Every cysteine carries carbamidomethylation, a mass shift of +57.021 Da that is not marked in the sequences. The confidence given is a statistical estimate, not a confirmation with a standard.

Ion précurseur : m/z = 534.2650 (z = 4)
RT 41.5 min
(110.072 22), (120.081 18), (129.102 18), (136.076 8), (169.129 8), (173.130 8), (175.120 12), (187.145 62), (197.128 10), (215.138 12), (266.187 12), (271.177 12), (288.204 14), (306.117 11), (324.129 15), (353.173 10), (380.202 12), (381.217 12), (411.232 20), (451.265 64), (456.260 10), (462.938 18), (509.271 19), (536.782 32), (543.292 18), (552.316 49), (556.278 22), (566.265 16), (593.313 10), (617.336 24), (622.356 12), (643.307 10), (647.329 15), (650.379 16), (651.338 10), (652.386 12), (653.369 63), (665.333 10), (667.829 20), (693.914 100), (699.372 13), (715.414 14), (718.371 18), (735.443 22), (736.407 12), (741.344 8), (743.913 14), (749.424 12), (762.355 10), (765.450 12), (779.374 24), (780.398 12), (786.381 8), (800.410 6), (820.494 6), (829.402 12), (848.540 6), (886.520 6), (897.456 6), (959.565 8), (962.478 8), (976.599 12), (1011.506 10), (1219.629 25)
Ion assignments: y(3)+ at 451.265 | y(5)+ at 653.369 | y(4)+ at 552.316 | b(11)++ at 536.782 | b(12)+ at 1219.629 | b(8)+ at 779.374 | imm(H) at 110.072 | PPVFD internal at 556.278 | b(13)++ at 667.829 | imm(F) at 120.081 | b(6)+ at 566.265 | b(7)-H2O+ at 647.329 | b(3)+ at 324.129 | y(2)+ at 288.204 | HGGK internal at 380.202 | y(2)-NH3+ at 271.177 | y(1)+ at 175.120 | b(3)-H2O+ at 306.117 | PV internal at 197.128 | b(7)+ at 665.333 | b(8)-NH3+ at 762.355 | b(14)++ at 741.344 | imm(Y) at 136.076 | y(6)+ at 800.410 | y(16)-NH3++ at 897.456
Candidate: DAHGGKVNPPVFDM[+15.9949]TTYLR
How sure: 99%
Mods: oxidation on M14
Precursor error: -0.2 ppm
Share of listed intensity explained: 45%
Cleavages seen: 12 of 18
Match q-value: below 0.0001
Residues whose order the peaks leave open: D1-H3, G4-K6, P9-V11

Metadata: Organism(s): Cyprinus carpio. The study examines how common carp skin mucus proteins change after exposure to the ciliate parasite Ichthyophthirius multifiliis. Fish were exposed by cohabitation with naturally infected gourami, and their skin mucus was sampled at 1 and 9 days post-exposure, alongside non-exposed controls (3 fish per group). The sample: material: skin mucus; treatment: non-exposed control; group: non-exposed control. Protein digestion was performed with trypsin. Measurements were performed with TripleTOF 5600 as the instrument.